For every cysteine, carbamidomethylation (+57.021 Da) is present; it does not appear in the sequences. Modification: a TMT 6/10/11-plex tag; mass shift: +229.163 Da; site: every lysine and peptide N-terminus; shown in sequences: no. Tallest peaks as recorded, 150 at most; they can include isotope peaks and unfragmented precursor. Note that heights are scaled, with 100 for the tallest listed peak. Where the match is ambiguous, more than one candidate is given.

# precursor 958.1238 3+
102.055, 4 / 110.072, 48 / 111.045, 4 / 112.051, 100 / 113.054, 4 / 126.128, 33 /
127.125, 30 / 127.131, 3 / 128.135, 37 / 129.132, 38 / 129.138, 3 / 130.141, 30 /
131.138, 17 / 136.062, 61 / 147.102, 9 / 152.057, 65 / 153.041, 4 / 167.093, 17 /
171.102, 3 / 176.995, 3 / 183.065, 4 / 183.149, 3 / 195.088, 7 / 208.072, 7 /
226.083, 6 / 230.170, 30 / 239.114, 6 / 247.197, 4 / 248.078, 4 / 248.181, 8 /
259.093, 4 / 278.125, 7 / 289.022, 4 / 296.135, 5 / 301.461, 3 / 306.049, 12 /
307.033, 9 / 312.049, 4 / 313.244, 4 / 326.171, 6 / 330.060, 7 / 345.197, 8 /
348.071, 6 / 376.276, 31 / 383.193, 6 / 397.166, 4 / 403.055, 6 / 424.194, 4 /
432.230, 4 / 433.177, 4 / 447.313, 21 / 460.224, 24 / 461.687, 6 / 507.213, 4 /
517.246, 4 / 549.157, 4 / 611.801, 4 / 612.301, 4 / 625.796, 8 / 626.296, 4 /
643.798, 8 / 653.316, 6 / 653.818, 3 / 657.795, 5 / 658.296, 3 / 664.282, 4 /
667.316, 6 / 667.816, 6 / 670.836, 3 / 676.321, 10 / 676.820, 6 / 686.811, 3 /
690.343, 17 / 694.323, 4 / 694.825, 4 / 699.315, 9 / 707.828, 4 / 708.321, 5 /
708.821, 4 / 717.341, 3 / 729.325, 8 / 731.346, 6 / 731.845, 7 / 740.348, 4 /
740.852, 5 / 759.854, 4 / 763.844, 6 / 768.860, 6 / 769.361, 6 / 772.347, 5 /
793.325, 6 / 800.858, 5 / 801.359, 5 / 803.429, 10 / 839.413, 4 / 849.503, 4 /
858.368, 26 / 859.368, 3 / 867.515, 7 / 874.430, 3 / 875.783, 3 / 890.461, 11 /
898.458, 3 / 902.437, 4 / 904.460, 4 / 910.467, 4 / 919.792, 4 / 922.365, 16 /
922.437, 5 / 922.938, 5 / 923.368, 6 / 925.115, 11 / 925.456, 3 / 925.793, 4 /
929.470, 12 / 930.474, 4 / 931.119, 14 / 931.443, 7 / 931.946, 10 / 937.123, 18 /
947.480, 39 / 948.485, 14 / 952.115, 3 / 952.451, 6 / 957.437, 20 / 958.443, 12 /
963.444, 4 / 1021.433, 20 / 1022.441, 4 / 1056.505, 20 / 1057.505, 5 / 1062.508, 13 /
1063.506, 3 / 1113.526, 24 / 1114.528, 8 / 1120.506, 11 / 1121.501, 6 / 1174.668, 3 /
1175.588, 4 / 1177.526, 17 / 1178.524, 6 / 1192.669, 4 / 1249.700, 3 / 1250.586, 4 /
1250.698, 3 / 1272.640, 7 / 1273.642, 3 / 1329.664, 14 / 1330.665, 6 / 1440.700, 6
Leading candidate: DDGM[Oxidation]EEVVGHTQGPLDGSLY[Phospho]AK
Conf.: 99%
PTMs: oxidation on M4 and phosphorylation on Y20; Precursor mass error: +3.2 ppm; Cleavages seen: 21 of 21; Source protein: Tensin-1 (TNS1, Q9HBL0); Species: Homo sapiens; Measured neutral mass: 2871.350 Da; Order taken from the database: none
Peak identities:
- 110.072: immonium H
- 947.480: y6
- 129.132: reporter ion
- 128.135: reporter ion
- 126.128: reporter ion
- 376.276: y1
- 130.141: reporter ion
- 127.125: reporter ion
- 230.170: tag ion
- 858.368: b6-CH4SO
- 1113.526: b9-CH4SO
- 460.224: b2
- 447.313: y2
- 1021.433: b7
- 1056.505: b8-CH4SO
- 957.437: b7-CH4SO
- 1177.526: b9
- 690.343: y3
- 131.138: reporter ion
- 922.365: b6
- 1329.664: y10
- 948.485: y6 13C
- 1062.508: y7
- 958.443: b7-CH4SO 13C
- 929.470: y6-H2O
- 1120.506: b8
- 890.461: y5
- 803.429: y4
- 699.315: b11-H2O^2
- 345.197: b1
- 729.325: b5-CH4SO
- 1114.528: b9-CH4SO 13C
- 1272.640: y9
- 278.125: internal GHT-H2O
- 1121.501: b8 13C
- 1330.665: y10 13C
- 383.193: internal GPLD
- 952.451: prec-H2O^3 13C
- 326.171: internal PLD
- 1178.524: b9 13C
- 793.325: b5
- 923.368: b6 13C
- 1440.700: y11-NH3
- 296.135: internal GHT
- 800.858: b13^2
- 1057.505: b8-CH4SO 13C
- 657.795: b10^2
- 708.321: b11^2
- 801.359: b13^2 13C
- 772.347: b12^2
- 424.194: internal GHTQ
- 963.444: b16^2
- 1175.588: y8
- 664.282: b4
- 708.821: b11^2 13C
- 102.055: immonium E
- 517.246: b3
- 1022.441: b7 13C
- 839.413: y13-H2O^2
- 930.474: y6-H2O 13C
- 1250.586: b10-CH4SO
- 432.230: a2
- 952.115: prec-H2O^3
- 859.368: b6-CH4SO 13C
- 127.131: reporter ion
- 658.296: b10^2 13C
- 1273.642: y9 13C
- 1063.506: y7 13C
- 129.138: reporter ion

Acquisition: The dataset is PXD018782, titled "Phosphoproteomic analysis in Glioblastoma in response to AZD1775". Sample species: Homo sapiens. Conditions of this sample: strain: patient-derived xenograft line GBM22; material: glioblastoma xenograft tumour tissue; health: glioblastoma; method: TMT6plex labelling. Digestion enzyme: trypsin. Fragmentation | HCD.